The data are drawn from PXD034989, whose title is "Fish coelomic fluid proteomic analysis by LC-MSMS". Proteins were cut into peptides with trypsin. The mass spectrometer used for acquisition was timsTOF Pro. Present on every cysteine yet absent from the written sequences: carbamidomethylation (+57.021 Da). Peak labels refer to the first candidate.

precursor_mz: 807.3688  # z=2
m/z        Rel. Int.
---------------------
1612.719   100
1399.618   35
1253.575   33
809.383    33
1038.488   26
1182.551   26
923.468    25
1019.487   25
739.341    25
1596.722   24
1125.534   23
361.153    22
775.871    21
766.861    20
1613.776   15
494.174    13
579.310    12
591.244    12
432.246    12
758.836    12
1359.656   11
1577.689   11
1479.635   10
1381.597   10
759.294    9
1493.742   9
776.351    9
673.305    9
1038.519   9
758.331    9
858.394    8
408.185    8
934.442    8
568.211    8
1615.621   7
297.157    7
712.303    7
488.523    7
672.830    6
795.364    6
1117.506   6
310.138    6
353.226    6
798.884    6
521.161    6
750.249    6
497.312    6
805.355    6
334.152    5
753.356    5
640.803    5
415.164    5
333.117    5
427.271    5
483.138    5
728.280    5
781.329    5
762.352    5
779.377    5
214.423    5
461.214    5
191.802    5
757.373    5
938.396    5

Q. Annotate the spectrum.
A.
y4	432.246
y5 +F	579.310
y6 +C	739.341
y8 +LA	923.468
y9 +D	1038.488
y10 +S	1125.534
y11 +G	1182.551
y12 +A	1253.575
b3 +VNM[Oxidation]	361.153
b3-64	297.157
b4-17	415.164

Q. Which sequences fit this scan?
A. VNM[Oxidation]AGSDLACFDAVK
How sure: 99%
Next best: none